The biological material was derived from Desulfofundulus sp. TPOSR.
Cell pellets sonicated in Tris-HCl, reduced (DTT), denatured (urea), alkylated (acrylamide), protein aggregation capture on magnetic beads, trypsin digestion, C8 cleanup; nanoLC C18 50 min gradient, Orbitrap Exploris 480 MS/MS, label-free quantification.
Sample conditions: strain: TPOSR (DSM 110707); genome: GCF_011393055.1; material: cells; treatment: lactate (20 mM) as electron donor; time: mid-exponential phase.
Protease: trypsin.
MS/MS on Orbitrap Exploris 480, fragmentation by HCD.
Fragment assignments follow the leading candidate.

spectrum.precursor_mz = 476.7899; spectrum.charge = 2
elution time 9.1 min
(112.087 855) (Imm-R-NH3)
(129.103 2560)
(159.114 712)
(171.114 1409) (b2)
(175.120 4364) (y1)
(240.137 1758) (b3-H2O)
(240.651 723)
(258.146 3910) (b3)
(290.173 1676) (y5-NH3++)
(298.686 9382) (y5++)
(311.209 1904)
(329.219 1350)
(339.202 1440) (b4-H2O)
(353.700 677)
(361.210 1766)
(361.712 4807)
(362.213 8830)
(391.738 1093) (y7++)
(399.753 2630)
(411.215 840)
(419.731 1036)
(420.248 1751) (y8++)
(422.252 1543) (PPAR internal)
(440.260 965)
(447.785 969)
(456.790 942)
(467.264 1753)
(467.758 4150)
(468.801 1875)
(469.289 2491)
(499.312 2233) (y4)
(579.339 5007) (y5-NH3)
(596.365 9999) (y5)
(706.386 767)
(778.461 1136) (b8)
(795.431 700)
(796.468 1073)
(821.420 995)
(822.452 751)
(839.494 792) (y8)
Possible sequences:
1. LGSVPPARR - 99%
Modified residues: none
Molecular formula: C41H73N15O11
Monoisotopic mass: 951.5614 Da
Mass error: +4.0 ppm
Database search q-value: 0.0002
Protein: Molybdopterin molybdenumtransferase (GFC01_00415, A0A6N7ILB3)
Precursor neutral mass: 951.565 Da